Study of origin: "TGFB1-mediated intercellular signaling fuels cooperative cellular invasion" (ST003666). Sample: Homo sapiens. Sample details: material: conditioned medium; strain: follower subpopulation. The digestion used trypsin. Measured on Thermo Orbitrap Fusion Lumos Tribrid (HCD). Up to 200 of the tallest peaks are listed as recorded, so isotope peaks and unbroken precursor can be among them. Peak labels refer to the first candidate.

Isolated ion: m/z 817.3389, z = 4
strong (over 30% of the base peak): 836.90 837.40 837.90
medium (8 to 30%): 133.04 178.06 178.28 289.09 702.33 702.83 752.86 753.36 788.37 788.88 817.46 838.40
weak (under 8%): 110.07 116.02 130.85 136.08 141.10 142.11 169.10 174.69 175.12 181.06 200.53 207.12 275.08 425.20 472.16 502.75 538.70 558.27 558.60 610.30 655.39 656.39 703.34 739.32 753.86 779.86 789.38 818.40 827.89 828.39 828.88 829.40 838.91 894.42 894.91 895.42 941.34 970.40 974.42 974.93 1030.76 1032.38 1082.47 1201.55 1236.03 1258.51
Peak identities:
175.12: y1
655.39: y7
702.33: y13^2+
752.86: y14^2+
788.37: y15^2+
836.90: y16^2+
558.27: y16^3+
894.42: y17^2+
289.09: b2
941.34: b8
1201.55: y11-17
779.86: y15-17^2+
827.89: y16-18^2+
828.39: y16-17^2+
133.04: a1
141.10: int(PA-28)
169.10: int(PA)
275.08: int(C[Carbamidomethyl]N)
110.07: immonium H
136.08: immonium Y
558.60: y16^3+ isotope
656.39: y7 isotope
702.83: y13^2+ isotope
703.34: y13^2+ 2nd isotope
753.36: y14^2+ isotope
753.86: y14^2+ 2nd isotope
788.88: y15^2+ isotope
789.38: y15^2+ 2nd isotope
837.40: y16^2+ isotope
837.90: y16^2+ 2nd isotope
838.40: y16^2+ 3rd isotope
894.91: y17^2+ isotope
Sequence: C[Carbamidomethyl]QC[Carbamidomethyl]NPHGSYGGTC[Carbamidomethyl]DPATGQC[Carbamidomethyl]SC[Carbamidomethyl]RPGVGGLR - fairly confident, 90%
PTMs: carbamidomethylation on C1, carbamidomethylation on C3, carbamidomethylation on C13, carbamidomethylation on C20 and carbamidomethylation on C22
Chemical formula: C127H200N46O46S5
Theoretical neutral mass: 3265.3328 Da
Cleavages seen: 9 of 29
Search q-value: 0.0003
From protein: Agrin (AGRN, O00468)
Position in protein: 793-822
Measured neutral mass: 3265.326 Da
Termini: one end was not made by the enzyme
Stretches of unproven order: C1-Q2, C3-S8, Y9-C13, G18-R23, P24-L29